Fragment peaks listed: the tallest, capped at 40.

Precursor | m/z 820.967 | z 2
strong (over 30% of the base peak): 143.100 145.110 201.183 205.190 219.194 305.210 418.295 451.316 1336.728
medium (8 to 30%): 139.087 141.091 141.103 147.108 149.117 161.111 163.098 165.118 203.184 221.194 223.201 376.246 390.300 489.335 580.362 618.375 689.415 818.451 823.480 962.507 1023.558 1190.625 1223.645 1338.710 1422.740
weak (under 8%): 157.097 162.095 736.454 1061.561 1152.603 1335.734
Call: (+304.21)-LAEAESGVEK(+304.21)
Confidence: almost certain, 99%
Runners-up: n/a
Modifications: an iTRAQ 8-plex tag on the N-terminus and an iTRAQ 8-plex tag on K10
Molecular formula: C57[13C]14H121N17[15N]2O24
Calculated mass: 1639.9242 Da
Residues the ladder does not order: none
Fragment matches: {"intact tag": 305.210, "a1": 390.300, "b1": 418.295, "y1": 451.316, "b2": 489.335, "y2": 580.362, "b3": 618.375, "b4": 689.415, "y4": 736.454, "b5": 818.451, "y5": 823.480, "b7": 962.507, "y7": 1023.558, "b8": 1061.561, "y8": 1152.603, "b9": 1190.625, "y9": 1223.645}

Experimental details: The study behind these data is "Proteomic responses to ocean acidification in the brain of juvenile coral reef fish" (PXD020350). Sample from Acanthochromis polyacanthus. Recorded for this sample: material: whole brain; time: juvenile, 5 weeks old; extract: protein, tryptic peptides, SCX fractionated; mixed channels: control and elevated CO2 (short-term, long-term, inter-generational) for sensitive and tolerant parental phenotypes. For digestion, trypsin was used. The experiment used Q Exactive HF as its mass spectrometer.